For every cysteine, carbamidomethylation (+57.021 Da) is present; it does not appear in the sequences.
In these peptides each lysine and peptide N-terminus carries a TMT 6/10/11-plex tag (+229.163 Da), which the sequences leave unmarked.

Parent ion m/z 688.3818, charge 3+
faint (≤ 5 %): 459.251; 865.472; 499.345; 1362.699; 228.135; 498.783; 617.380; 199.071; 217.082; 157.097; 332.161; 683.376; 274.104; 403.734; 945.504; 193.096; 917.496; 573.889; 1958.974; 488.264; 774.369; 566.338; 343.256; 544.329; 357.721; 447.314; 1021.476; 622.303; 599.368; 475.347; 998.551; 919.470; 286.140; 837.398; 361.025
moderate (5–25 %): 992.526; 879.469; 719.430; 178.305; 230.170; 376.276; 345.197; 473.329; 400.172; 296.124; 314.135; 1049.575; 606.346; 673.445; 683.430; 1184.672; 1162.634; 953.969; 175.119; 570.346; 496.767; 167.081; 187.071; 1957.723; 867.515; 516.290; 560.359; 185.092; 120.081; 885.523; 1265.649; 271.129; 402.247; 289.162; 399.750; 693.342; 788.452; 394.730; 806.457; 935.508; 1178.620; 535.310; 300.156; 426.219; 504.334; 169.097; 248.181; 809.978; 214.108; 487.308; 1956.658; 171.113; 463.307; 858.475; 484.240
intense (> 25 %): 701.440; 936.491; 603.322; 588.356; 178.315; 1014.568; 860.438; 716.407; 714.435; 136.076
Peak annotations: 175.12 -> y1; 289.16 -> y2; 402.25 -> y3; 516.29 -> y4; 603.32 -> y5; 716.41 -> y6; 879.47 -> y7; 936.49 -> y8; 1049.58 -> y9; 1178.62 -> y10; 1265.65 -> y11; 1362.70 -> y12; 343.26 -> b1; 487.31 -> b3; 588.36 -> b4; 701.44 -> b5; 885.52 -> b7; 1014.57 -> b8; 1184.67 -> b10; 919.47 -> y8-NH3; 570.35 -> b4-H2O; 683.43 -> b5-H2O; 867.52 -> b7-H2O; 560.36 -> a4; 673.45 -> a5; 157.10 -> internal PS-CO; 167.08 -> internal PS-H2O; 171.11 -> internal LG; 185.09 -> internal PS; 199.07 -> internal SE-H2O; 217.08 -> internal SE; 228.14 -> internal NL; 296.12 -> internal PSE-H2O; 300.16 -> internal ELG; 314.14 -> internal PSE; 484.24 -> internal PSELG; 136.08 -> imm. Y; 230.17 -> tag ion
Rank 1: LSGTLPSELGYLSNLNR 99%
Modifications: only the fixed ones | Precursor error: -1.3 ppm | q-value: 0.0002 | Measured neutral mass: 2062.124 Da

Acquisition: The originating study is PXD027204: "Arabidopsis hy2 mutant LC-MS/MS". The sample was obtained from Arabidopsis thaliana. Recorded for this sample: strain: Col-4; material: seedlings; genotype: wild type; medium: half-strength Murashige and Skoog, 1% sucrose, agar; fraction: 5. Digest: trypsin. Data were collected with HCD fragmentation on Orbitrap Fusion Lumos.